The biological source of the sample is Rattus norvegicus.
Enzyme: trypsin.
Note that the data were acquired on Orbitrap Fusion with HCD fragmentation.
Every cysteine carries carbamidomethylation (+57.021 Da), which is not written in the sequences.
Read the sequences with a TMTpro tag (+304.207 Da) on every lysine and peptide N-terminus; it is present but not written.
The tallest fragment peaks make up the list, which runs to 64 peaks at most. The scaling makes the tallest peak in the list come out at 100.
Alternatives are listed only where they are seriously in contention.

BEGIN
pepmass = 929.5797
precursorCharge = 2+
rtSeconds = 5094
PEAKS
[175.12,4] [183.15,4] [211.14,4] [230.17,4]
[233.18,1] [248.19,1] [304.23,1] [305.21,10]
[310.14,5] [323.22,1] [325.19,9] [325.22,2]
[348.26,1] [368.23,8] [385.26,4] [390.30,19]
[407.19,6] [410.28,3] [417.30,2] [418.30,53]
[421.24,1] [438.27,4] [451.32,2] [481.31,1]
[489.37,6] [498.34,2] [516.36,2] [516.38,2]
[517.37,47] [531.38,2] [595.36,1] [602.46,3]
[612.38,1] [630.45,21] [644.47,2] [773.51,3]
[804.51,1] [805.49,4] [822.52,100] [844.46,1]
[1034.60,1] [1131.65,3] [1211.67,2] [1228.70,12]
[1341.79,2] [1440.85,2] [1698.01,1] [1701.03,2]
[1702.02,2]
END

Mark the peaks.
175.12 -> y1 | 385.26 -> y3 | 498.34 -> y4 | 612.38 -> y5 | 822.52 -> y7 | 1034.60 -> y9 | 1131.65 -> y10 | 1228.70 -> y11 | 1341.79 -> y12 | 1440.85 -> y13 | 418.30 -> b1 | 517.37 -> b2 | 630.45 -> b3 | 368.23 -> y3-NH3 | 481.31 -> y4-NH3 | 595.36 -> y5-NH3 | 805.49 -> y7-NH3 | 1211.67 -> y11-NH3 | 390.30 -> a1 | 489.37 -> a2 | 602.46 -> a3 | 183.15 -> internal LP-CO | 211.14 -> internal LP | 310.14 -> internal PPD | 325.19 -> internal PLN | 407.19 -> internal PPPD | 438.27 -> internal PLNL | 305.21 -> intact tag

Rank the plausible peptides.
1) LVLPPPDPLNLPLR (confident)